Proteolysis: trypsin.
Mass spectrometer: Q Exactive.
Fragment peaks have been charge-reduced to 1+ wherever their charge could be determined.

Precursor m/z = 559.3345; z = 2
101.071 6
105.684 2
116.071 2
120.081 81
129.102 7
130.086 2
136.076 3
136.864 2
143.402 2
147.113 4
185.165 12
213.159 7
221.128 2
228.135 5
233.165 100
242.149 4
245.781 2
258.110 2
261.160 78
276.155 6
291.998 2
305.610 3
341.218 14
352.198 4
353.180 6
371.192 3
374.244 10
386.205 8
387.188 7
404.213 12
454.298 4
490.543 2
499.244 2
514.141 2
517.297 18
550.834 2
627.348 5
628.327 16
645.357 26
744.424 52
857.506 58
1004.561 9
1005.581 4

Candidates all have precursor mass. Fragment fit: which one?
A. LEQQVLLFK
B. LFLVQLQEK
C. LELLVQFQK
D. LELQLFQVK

It's B: LFLVQLQEK.

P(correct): 99%
Annotation:
a2: 233.165
imm(F): 120.081
b2: 261.160
y7: 857.506
y6: 744.424
y5: 645.357
y4: 517.297
y5-NH3: 628.327
internal LVQ: 341.218
internal LV-CO: 185.165
y3: 404.213
b3: 374.244
y3-H2O: 386.205
internal LV: 213.159
y3-NH3: 387.188
y1-H2O: 129.102
internal LQE-H2O: 353.180
y2: 276.155
imm(Q): 101.071
y5-H2O: 627.348
internal VQ: 228.135
internal QL: 242.149
y1: 147.113
internal LVQL: 454.298
internal LQE: 371.192
internal QE: 258.110
y1-NH3: 130.086